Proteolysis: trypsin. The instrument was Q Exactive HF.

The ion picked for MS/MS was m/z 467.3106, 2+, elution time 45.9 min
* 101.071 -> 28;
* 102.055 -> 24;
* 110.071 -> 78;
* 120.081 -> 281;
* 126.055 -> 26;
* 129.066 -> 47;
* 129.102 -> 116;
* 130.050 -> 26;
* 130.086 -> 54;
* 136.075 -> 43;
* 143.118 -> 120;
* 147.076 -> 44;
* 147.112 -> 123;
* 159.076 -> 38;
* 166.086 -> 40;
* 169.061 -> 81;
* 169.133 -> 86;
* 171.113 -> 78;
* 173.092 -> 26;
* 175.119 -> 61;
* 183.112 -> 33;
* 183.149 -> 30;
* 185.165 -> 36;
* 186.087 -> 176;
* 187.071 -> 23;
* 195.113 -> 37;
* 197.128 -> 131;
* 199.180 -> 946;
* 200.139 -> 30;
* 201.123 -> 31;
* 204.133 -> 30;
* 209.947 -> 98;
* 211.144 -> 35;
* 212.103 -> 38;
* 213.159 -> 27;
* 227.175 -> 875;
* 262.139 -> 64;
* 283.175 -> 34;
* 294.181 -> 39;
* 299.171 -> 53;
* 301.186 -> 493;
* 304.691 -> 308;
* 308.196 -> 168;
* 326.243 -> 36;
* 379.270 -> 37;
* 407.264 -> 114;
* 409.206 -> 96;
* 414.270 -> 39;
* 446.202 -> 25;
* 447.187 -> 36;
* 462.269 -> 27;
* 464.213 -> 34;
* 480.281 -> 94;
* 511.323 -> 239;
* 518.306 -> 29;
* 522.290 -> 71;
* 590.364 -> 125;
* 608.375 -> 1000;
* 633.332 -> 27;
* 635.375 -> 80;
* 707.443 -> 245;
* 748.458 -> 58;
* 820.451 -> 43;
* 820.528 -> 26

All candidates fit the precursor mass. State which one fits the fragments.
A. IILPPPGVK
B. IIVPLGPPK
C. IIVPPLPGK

C, which is IIVPPLPGK. Matched b and y fragment ions: 4 for A, 8 for B and 11 for C.

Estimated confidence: very strong, 99%
Assignments: {"y1-H2O": 129.102, "y1-NH3": 130.086, "y1": 147.112, "internal VP-CO": 169.133, "internal PL-CO": 183.149, "internal IV-CO": 185.165, "internal PP": 195.113, "internal VP": 197.128, "a2": 199.180, "y2": 204.133, "internal PL": 211.144, "internal IV": 213.159, "b2": 227.175, "y3-H2O": 283.175, "internal VPP": 294.181, "y3": 301.186, "y6(2+)": 304.691, "internal PPL": 308.196, "b3": 326.243, "internal IVPP": 407.264, "y4": 414.270, "internal PPLPG": 462.269, "y5": 511.323, "y6": 608.375, "y7": 707.443, "y8": 820.528}